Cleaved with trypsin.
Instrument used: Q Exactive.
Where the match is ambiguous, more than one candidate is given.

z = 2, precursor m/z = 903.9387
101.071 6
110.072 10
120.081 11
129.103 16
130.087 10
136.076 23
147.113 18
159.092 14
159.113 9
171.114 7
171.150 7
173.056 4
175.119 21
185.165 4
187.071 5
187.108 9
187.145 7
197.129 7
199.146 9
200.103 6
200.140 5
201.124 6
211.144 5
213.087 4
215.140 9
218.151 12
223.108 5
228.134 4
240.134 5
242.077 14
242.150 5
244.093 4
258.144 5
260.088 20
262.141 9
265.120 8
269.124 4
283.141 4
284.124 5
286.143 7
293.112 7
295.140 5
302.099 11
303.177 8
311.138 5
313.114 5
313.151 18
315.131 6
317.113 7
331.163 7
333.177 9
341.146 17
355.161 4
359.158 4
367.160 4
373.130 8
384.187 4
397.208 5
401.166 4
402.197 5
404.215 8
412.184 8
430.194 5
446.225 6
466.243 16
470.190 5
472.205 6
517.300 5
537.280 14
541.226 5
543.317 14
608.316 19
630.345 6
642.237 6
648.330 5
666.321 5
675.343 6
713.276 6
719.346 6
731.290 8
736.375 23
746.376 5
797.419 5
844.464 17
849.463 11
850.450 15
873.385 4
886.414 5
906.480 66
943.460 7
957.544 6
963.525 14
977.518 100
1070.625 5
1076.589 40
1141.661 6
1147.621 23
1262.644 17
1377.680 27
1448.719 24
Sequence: GDSVADDAVAGLQAAYQR
Confidence: confident, 99%
Close rivals: n/a
Mods: none; Monoisotopic mass: 1805.8544 Da; Mass error: +4.7 ppm; Share of listed intensity explained: 59%; Stretches of unproven order: G1-D2
Fragment annotation: immonium Q at 101.071; immonium Y at 136.076; internal SV-CO at 159.113; internal VA at 171.114; b2+ at 173.056; y1+ at 175.119; internal AD at 187.071; internal SV at 187.108; internal QA at 200.103; internal VAG at 228.134; internal SVA-H2O at 240.134; b3-H2O+ at 242.077; internal LQ at 242.150; internal SVA at 258.144; b3+ at 260.088; internal VAD at 286.143; internal ADD at 302.099; y2+ at 303.177; a4+ at 331.163; b4-H2O+ at 341.146; b4+ at 359.158; internal VADD at 401.166; a5+ at 402.197; b5-H2O+ at 412.184; b5+ at 430.194; y3+ at 466.243; y4+ at 537.280; y5+ at 608.316; b7-H2O+ at 642.237; b8-H2O+ at 713.276; y6-NH3+ at 719.346; b8+ at 731.290; y6+ at 736.375; y7+ at 849.463; y8+ at 906.480; y9+ at 977.518; y10+ at 1076.589; y11+ at 1147.621; y12+ at 1262.644; y13+ at 1377.680; y14+ at 1448.719